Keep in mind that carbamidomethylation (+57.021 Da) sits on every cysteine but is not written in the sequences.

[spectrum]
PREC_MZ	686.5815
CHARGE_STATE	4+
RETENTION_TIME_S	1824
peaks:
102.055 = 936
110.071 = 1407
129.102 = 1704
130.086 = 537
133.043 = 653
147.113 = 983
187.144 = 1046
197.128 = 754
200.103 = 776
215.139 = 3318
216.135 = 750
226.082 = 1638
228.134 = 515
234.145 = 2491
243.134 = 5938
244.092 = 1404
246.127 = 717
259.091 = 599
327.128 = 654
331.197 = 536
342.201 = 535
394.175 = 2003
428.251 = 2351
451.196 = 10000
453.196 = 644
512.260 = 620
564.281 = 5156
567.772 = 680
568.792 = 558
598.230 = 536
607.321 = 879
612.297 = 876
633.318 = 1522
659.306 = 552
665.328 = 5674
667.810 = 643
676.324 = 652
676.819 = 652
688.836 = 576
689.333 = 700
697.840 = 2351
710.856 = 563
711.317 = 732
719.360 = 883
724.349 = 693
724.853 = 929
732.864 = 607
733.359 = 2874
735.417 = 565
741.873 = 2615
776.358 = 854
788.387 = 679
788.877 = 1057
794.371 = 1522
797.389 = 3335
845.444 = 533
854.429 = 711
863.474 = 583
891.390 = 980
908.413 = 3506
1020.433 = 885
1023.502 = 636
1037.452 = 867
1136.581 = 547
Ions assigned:
147.113 y1 +K
234.145 y2 +S
394.175 y3 +C
451.196 y4 +G
564.281 y5 +I
665.328 y6 +T
794.371 y7 +E
908.413 y8 +N
1037.452 y9 +E
243.134 b2 +IE
342.201 b3 +V
607.321 b5 +QH
735.417 b6 +K
863.474 b7 +Q
1023.502 b8 +C
512.260 b8^2+
1136.581 b9 +L
568.792 b9^2+
633.318 b10^2+ +E
697.840 b11^2+ +E
733.359 b12^2+ +A
797.389 b13^2+ +Q
129.102 y1-H2O
130.086 y1-NH3
216.135 y2-H2O
776.358 y7-H2O
891.390 y8-NH3
1020.433 y9-NH3
688.836 b11-H2O^2+
689.333 b11-NH3^2+
724.349 b12-H2O^2+
788.387 b13-H2O^2+
788.877 b13-NH3^2+
215.139 a2
200.103 int AQ
226.082 int EN-H2O
228.134 int VQ
244.092 int EN
259.091 int EE
102.055 immonium E
110.071 immonium H
133.043 immonium C(cam)
724.853 b12-H2O^2+ isotope
Peptide: IEVQHKQCLEEAQLENETIGCSK (0.99)
Explained intensity: 81%
Backbone bonds with an ion: 20 of 22
Measured neutral mass: 2742.297 Da
Residues whose order the peaks leave open: I1-E2, Q4-H5

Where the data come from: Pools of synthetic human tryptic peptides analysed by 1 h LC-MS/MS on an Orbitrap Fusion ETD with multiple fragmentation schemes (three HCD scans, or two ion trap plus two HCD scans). How were the ions fragmented? By HCD. These are synthetic peptides, not a digest.